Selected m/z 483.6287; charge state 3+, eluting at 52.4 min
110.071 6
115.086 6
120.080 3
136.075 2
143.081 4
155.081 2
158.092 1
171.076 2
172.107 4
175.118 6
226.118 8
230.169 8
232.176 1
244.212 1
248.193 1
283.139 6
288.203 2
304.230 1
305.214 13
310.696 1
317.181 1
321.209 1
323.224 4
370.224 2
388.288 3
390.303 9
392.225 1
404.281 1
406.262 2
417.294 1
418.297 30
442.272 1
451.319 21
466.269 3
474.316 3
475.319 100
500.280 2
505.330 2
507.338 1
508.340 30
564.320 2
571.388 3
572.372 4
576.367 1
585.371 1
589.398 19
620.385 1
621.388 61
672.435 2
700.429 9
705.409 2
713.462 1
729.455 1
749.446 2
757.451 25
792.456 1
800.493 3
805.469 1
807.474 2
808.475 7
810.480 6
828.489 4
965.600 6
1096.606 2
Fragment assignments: {"y1": 451.319, "y2": 508.340, "y3": 621.388, "y5": 749.446, "b1": 418.297, "b2": 475.319, "b3": 572.372, "b4": 700.429, "b5": 757.451, "b6": 828.489, "b6-H2O": 810.480, "a1": 390.303, "a4": 672.435, "a5": 729.455, "a6": 800.493, "internal P(+15.99)G-CO": 143.081, "internal GP": 155.081, "internal P(+15.99)G": 171.076, "internal PQ": 226.118, "internal GPQ": 283.139, "cleaved tag": 305.214}
Peptide: (+304.21)-LGPQGAP(+15.99)GK(+304.21)
Assignment confidence: tentative
Alternative assignments: (+304.21)-IGPQGAP(+15.99)GK(+304.21) [tentative]
The I/L forms fit the peaks equally well.

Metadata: The specimen is from Mus musculus. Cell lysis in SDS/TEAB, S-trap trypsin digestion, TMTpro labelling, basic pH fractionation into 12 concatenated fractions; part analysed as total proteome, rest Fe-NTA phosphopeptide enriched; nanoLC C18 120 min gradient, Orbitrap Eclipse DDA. Sample details: material: chondrocytes; extract: total protein (unenriched); fraction: 12. Proteolytic enzyme: trypsin.